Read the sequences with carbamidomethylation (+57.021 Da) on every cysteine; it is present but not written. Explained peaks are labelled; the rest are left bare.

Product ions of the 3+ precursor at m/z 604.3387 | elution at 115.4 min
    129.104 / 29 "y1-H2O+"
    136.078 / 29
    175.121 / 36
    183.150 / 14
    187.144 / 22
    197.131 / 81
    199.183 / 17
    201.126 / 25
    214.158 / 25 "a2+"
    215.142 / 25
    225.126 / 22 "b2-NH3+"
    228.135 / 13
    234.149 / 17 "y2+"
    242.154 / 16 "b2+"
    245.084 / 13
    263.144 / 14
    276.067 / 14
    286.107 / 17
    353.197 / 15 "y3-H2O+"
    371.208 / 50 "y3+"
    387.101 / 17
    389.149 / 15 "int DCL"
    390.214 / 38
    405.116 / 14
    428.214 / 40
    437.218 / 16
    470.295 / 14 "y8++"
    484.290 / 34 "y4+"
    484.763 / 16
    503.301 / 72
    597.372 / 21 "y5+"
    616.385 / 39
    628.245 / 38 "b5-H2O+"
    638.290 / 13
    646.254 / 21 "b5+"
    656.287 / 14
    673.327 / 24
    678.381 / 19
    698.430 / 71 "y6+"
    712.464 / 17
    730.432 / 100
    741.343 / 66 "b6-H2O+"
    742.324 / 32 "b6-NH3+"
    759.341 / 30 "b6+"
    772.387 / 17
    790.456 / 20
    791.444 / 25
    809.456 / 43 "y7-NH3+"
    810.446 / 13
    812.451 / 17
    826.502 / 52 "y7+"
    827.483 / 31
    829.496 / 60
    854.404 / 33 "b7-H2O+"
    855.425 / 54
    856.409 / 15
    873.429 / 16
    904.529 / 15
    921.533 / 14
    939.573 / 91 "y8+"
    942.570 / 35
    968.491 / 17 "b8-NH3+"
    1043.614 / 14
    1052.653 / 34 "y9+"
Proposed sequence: QLEDCLILQTLLHSK (confidence 99%)
Theoretical neutral mass: 1809.9659 Da
Mass error: +15.7 ppm
Explained intensity: 42%
Cleavages seen: 10 of 14
From protein: Rab3 GTPase-activating protein non-catalytic subunit (RAB3GAP2, Q9H2M9)
Measured neutral mass: 1809.994 Da

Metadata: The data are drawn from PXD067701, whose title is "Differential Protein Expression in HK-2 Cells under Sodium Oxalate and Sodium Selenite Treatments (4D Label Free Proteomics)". Taxonomy: Homo sapiens. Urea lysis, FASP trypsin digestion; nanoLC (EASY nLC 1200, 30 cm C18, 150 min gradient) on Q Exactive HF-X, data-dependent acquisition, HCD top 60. Experimental condition: strain: HK-2; material: cells. The proteins had been digested by trypsin. Fragmentation was done with HCD.